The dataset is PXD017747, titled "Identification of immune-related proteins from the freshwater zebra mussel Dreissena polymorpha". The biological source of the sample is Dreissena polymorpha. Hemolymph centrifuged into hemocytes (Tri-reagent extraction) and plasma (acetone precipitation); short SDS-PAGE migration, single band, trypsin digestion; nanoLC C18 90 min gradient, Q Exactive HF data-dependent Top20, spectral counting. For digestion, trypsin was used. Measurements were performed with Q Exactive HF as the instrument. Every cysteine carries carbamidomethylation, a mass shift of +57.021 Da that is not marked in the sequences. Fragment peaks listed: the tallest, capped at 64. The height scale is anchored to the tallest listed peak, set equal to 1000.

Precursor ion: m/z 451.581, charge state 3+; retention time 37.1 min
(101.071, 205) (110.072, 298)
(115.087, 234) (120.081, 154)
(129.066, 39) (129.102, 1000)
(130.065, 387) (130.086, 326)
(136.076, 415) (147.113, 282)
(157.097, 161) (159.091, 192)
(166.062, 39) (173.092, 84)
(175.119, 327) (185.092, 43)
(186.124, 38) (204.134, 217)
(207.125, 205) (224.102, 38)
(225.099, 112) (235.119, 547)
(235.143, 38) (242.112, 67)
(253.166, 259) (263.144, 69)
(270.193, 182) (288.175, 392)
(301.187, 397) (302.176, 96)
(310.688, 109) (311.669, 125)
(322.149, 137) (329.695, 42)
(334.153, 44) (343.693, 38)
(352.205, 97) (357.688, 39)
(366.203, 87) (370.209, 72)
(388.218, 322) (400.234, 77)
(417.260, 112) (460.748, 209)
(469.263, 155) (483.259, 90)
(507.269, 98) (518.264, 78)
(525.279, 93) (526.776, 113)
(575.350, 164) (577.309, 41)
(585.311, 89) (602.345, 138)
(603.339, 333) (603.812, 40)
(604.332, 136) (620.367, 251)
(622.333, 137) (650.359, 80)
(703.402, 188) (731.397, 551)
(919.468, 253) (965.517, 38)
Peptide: LRFWQPHSPGK
Est. probability: 99%
Modifications: none
Backbone bonds with an ion: 9 of 10
Protein match: Reelin (DPMN_131701, A0A9D4FR46)
Organism: Dreissena polymorpha
Measured neutral mass: 1351.721 Da
Annotation: y1-H2O at 129.10, b5 at 731.40, int PH at 235.12, y3 at 301.19, b4 at 603.34, y1-NH3 at 130.09, y4 at 388.22, imm. H at 110.07, y1 at 147.11, b2-NH3 at 253.17, y2 at 204.13, int PH-CO at 207.13, imm. Q at 101.07, imm. W at 159.09, a5 at 703.40, b2 at 270.19, int SP-CO at 157.10, imm. F at 120.08, y6 at 622.33, int PHS at 322.15, y6++ at 311.67, b8++ at 526.78, b3 at 417.26, int HS at 225.10, y5-H2O at 507.27, b4++ at 302.18, y5 at 525.28, b7++ at 483.26, b5++ at 366.20, b8-NH3++ at 518.26, b3-NH3 at 400.23, y4-H2O at 370.21, y5++ at 263.14, int SPG at 242.11, int FW at 334.15, int SP at 185.09, b10++ at 603.81, b5-NH3++ at 357.69, b7 at 965.52, y2-H2O at 186.12, int SPG-H2O at 224.10